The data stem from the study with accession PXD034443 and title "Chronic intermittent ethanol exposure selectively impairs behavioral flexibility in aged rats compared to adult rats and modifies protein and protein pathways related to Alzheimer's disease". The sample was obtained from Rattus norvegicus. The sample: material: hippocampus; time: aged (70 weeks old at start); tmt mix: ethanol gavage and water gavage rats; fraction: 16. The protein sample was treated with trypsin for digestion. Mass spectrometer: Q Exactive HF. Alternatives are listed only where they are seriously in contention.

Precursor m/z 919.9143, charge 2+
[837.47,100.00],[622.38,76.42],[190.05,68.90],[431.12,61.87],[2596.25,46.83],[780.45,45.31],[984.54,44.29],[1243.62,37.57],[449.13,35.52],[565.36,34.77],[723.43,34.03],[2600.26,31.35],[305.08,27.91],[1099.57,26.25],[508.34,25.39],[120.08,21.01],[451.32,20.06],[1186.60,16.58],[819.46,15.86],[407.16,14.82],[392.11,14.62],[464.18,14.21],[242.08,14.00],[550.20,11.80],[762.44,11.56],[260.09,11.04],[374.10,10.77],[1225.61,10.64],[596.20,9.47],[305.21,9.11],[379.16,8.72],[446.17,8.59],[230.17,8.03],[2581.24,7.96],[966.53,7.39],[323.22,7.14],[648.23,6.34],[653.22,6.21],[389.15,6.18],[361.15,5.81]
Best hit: (ac)-M(ox)DSGFGSDFGGTGGGK(tmtpro), 0.99
Formula: C71[13C]7H116N18[15N]2O29S
Theoretical neutral mass: 1837.8113 Da
Precursor error: +1.5 ppm
Matched intensity: 83%
Cleavages seen: 15 of 15
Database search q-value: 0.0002
Protein: Mitochondrial import inner membrane translocase subunit Tim13 (Timm13, P62076)
Protein positions: 1-16
Protein's organism: Rattus norvegicus
Precursor neutral mass: 1837.814 Da
Stretches of unproven order: none
Fragment assignments:
[837.47,100.00] = y7+,[622.38,76.42] = y4+,[190.05,68.90] = b1+,[431.12,61.87] = b4-H2O+,[2596.25,46.83] = unknown,[780.45,45.31] = y6+,[984.54,44.29] = y8+,[1243.62,37.57] = y11+,[449.13,35.52] = b4+,[565.36,34.77] = y3+,[723.43,34.03] = y5+,[2600.26,31.35] = unknown,[305.08,27.91] = b2+,[1099.57,26.25] = y9+,[508.34,25.39] = y2+,[120.08,21.01] = Imm-F,[451.32,20.06] = y1+,[1186.60,16.58] = y10+,[819.46,15.86] = y7-H2O+,[407.16,14.82] = internal DSGF,[392.11,14.62] = b3+,[464.18,14.21] = unknown,[242.08,14.00] = internal DSG-H2O,[550.20,11.80] = unknown,[762.44,11.56] = y6-H2O+,[260.09,11.04] = internal DSG,[374.10,10.77] = b3-H2O+,[1225.61,10.64] = y11-H2O+,[596.20,9.47] = b5+,[305.21,9.11] = cleaved tag,[379.16,8.72] = unknown,[446.17,8.59] = unknown,[230.17,8.03] = unknown,[2581.24,7.96] = unknown,[966.53,7.39] = y8-H2O+,[323.22,7.14] = unknown,[648.23,6.34] = unknown,[653.22,6.21] = b6+,[389.15,6.18] = unknown,[361.15,5.81] = unknown